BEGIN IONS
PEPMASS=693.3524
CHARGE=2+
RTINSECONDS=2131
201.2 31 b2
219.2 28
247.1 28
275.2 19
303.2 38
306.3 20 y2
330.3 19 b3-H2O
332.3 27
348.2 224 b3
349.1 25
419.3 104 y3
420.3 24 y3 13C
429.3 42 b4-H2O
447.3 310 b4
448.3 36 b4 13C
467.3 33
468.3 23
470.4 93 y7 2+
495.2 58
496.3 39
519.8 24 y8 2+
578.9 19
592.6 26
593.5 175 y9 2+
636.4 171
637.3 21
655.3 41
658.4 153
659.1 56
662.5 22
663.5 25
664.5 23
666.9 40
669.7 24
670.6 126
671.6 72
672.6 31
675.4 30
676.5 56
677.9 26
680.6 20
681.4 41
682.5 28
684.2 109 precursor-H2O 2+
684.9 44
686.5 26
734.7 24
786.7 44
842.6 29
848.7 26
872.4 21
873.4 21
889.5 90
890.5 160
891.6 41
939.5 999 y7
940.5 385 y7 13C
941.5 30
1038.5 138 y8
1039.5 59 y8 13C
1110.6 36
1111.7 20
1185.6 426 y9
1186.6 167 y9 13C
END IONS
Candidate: TVFVPYEMLMR (confidence 0.99)
Elemental formula: C64H100N14O16S2
Share of listed intensity explained: 63%
Bonds covered: 5 of 10
Measured neutral mass: 1384.690 Da
Residues the ladder does not order: T1-V2, P5-M8, M10-R11

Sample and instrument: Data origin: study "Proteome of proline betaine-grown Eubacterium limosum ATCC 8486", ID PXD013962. Sample origin: Eubacterium limosum. The sample: strain: ATCC 8486; material: cells; medium: defined medium with 50 mM proline betaine; treatment: growth substrate proline betaine. Enzyme used for proteolysis: trypsin. Instrument used: Orbitrap Fusion. MS2 resolution: low (0.5 m/z tolerance).